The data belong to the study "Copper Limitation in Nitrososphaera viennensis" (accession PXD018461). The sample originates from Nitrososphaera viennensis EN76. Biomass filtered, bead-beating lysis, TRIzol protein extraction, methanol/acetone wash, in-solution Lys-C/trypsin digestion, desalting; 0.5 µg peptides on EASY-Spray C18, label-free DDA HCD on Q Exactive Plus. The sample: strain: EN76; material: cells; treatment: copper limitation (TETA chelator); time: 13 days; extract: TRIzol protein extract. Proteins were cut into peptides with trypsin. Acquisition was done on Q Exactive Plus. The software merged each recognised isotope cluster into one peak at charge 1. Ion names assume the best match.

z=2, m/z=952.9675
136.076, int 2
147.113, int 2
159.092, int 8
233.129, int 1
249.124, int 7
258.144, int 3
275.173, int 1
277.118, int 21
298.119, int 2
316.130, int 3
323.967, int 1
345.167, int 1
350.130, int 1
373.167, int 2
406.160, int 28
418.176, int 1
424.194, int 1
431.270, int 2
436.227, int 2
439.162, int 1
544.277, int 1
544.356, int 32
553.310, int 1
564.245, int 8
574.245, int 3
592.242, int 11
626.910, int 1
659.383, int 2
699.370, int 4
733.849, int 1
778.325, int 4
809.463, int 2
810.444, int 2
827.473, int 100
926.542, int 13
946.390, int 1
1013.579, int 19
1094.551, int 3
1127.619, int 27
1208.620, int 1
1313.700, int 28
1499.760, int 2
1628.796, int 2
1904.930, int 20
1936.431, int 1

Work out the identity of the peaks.
147.113 y1+, 159.092 imm W, 249.124 a2+, 258.144 y2-NH3+, 275.173 y2+, 277.118 b2+, 298.119 EW-H2O internal, 316.130 EW internal, 373.167 WW internal, 406.160 b3+, 431.270 y3+, 544.356 y4+, 553.310 PADLR internal, 564.245 a4+, 574.245 WWNS internal, 592.242 b4+, 659.383 y5+, 778.325 b5+, 809.463 y7-H2O+, 810.444 y7-NH3+, 827.473 y7+, 926.542 y8+, 1013.579 y9+, 1127.619 y10+, 1313.700 y11+, 1499.760 y12+, 1628.796 y13+, 1904.930 precursor+

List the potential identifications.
{"FEEWWNSVPADLRQK": "99%"}

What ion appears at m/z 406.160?
The signal at m/z 406.160 is annotated b3+: the first 3 residues (FEE), charge 1+.